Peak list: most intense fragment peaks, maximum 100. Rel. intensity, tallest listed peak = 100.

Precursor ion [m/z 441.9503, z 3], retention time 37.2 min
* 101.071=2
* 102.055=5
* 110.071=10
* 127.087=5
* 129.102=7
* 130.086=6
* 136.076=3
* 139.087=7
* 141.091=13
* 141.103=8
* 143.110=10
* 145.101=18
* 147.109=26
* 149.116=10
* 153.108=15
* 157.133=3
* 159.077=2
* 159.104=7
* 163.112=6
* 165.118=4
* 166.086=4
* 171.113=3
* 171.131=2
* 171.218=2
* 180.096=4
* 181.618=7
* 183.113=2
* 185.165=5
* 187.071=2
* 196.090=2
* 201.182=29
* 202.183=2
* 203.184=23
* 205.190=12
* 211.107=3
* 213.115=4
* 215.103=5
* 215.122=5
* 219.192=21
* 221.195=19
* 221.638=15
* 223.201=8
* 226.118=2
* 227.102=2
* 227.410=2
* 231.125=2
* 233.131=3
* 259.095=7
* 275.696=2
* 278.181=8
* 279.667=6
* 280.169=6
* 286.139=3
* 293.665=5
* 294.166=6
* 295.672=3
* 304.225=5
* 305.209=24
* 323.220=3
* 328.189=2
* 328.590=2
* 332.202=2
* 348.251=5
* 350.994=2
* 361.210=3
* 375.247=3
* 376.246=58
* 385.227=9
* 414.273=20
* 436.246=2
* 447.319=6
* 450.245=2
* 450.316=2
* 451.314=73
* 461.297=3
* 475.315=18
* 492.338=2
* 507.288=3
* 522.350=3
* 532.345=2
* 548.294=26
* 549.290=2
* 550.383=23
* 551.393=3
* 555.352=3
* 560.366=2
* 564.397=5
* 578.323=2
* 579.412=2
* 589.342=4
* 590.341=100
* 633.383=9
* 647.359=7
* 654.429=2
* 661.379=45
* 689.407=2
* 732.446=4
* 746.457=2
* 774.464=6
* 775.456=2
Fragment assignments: 451.314: y1 +K[iTRAQ8plex], 550.383: y2 +V, 275.696: y2++, 376.246: b1 +[iTRAQ8plex]-A, 475.315: b2 +V, 590.341: b3 +D, 661.379: b4 +A, 774.464: b5 +L, 348.251: a1, 447.319: a2, 633.383: a4, 286.139: int. VDA, 305.209: intact tag
Match: [iTRAQ8plex]-AVDALVK[iTRAQ8plex] (95%)
Formula: C46[13C]14H106N14[15N]2O16; Cleavages seen: 6 of 6; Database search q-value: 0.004; Precursor neutral mass: 1322.829 Da; Order not shown by the fragments: none

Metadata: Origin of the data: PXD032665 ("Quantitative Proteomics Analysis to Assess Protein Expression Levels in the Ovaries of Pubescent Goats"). Derived from Capra hircus. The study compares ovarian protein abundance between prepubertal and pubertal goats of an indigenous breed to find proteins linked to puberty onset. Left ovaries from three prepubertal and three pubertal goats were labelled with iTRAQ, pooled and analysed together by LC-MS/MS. Proteins were digested with trypsin. Measured on Q Exactive HF.